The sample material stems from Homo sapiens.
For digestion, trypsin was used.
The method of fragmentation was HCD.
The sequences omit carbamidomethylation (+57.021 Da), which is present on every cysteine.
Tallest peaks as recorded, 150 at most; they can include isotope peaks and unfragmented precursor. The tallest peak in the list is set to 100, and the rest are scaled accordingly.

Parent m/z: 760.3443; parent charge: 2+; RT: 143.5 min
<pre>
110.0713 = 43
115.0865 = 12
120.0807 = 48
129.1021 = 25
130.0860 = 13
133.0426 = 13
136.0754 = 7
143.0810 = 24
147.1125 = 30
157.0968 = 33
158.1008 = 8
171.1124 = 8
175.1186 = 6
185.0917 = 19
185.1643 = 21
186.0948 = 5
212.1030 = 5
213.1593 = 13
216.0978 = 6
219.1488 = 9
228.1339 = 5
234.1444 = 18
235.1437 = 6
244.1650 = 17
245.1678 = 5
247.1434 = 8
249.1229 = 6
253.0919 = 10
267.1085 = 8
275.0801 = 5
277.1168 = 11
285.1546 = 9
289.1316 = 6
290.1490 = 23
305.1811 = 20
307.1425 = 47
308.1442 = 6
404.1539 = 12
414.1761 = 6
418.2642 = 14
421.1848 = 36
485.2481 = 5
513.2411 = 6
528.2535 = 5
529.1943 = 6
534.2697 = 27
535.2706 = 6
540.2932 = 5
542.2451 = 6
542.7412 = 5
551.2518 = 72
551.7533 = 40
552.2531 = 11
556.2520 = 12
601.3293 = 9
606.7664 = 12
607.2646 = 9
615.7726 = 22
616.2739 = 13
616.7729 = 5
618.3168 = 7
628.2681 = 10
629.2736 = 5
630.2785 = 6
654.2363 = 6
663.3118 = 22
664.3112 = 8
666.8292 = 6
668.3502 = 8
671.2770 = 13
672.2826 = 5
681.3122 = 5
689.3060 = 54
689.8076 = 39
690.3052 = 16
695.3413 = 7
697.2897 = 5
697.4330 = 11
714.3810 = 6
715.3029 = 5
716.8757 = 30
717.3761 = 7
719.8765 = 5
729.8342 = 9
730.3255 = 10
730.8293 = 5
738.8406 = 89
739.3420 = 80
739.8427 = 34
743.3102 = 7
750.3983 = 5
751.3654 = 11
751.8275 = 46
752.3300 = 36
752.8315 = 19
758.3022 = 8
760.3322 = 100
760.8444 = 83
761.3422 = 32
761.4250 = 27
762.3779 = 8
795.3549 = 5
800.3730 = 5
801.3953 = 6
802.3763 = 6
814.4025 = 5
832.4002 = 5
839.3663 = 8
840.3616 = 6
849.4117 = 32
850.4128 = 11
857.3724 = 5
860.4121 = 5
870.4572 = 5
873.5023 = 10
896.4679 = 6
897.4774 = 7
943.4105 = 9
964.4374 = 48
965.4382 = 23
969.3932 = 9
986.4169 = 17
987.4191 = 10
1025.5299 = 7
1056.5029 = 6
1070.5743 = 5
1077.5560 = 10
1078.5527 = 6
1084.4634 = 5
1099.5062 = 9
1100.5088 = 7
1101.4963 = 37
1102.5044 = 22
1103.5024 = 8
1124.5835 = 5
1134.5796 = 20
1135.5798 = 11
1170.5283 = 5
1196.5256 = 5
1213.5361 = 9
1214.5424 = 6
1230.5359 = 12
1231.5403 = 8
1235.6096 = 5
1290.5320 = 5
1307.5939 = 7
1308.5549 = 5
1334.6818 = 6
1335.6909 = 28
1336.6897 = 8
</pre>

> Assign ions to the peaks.
m/z 110.0713: imm. H
m/z 115.0865: a1
m/z 120.0807: imm. F
m/z 129.1021: y1-H2O
m/z 130.0860: y1-NH3
m/z 133.0426: imm. C(cam)
m/z 143.0810: b1
m/z 147.1125: y1
m/z 228.1339: int LN
m/z 249.1229: int FE-CO
m/z 253.0919: int HD
m/z 267.1085: int EH
m/z 275.0801: int NC
m/z 277.1168: int FE
m/z 289.1316: y2-H2O
m/z 290.1490: b2
m/z 307.1425: y2
m/z 308.1442: y2 iso1
m/z 404.1539: y3-NH3
m/z 414.1761: int FEH
m/z 421.1848: y3
m/z 528.2535: a4
m/z 534.2697: y4
m/z 535.2706: y4 iso1
m/z 542.2451: y9-H2O²⁺
m/z 551.2518: y9²⁺
m/z 551.7533: y9²⁺ iso1
m/z 552.2531: y9²⁺ iso2
m/z 556.2520: b4
m/z 606.7664: y10-H2O²⁺
m/z 607.2646: y10-H2O²⁺ iso1
m/z 615.7726: y10²⁺
m/z 616.2739: y10²⁺ iso1
m/z 616.7729: y10²⁺ iso2
m/z 663.3118: y5
m/z 664.3112: y5 iso1
m/z 671.2770: b5
m/z 672.2826: b5 iso1
m/z 689.3060: y11²⁺
m/z 689.8076: y11²⁺ iso1
m/z 690.3052: y11²⁺ iso2
m/z 751.8275: parent-NH3²⁺
m/z 752.3300: parent-NH3²⁺ iso1
m/z 752.8315: parent-NH3²⁺ iso2
m/z 758.3022: b6
m/z 762.3779: y6
m/z 839.3663: b7-H2O
m/z 849.4117: y7
m/z 850.4128: y7 iso1
m/z 857.3724: b7
m/z 964.4374: y8
m/z 965.4382: y8 iso1
m/z 986.4169: b8
m/z 987.4191: b8 iso1
m/z 1084.4634: y9-NH3
m/z 1099.5062: b9
m/z 1100.5088: b9 iso1
m/z 1101.4963: y9
m/z 1102.5044: y9 iso1
m/z 1103.5024: y9 iso2
m/z 1196.5256: b10-NH3
m/z 1213.5361: b10
m/z 1214.5424: b10 iso1
m/z 1230.5359: y10
m/z 1231.5403: y10 iso1

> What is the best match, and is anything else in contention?
- (carb)-VFEHDSVELNCK, 99%